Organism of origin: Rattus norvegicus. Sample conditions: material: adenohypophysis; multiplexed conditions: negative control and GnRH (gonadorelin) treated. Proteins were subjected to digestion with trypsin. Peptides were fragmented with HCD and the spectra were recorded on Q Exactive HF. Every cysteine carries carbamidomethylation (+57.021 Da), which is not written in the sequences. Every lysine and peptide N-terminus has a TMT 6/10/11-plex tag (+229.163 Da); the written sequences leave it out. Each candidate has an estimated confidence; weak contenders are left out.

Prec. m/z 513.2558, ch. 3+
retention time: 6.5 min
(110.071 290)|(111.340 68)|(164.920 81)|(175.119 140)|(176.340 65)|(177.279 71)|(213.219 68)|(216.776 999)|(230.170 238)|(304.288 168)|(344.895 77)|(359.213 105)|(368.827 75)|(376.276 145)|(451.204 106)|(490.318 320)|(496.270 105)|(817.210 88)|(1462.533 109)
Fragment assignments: y2 490.318; imm H 110.071; whole tag 230.170; y1 376.276; b6++ 451.204; b2 496.270; b1 359.213
Top hit: EHSGM(ox)NM(ox)NK (prob. 99%)
Monoisotopic mass: 1536.7430 Da | Error: +1.6 ppm | Share of listed intensity explained: 39% | Backbone bonds with an ion: 5 of 8 | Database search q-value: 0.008 | From protein: RNA binding motif protein 6 (Rbm6, A0A8I6A326) | Taxon: Rattus norvegicus | Precursor neutral mass: 1536.746 Da | Residues whose order the peaks leave open: S3-N6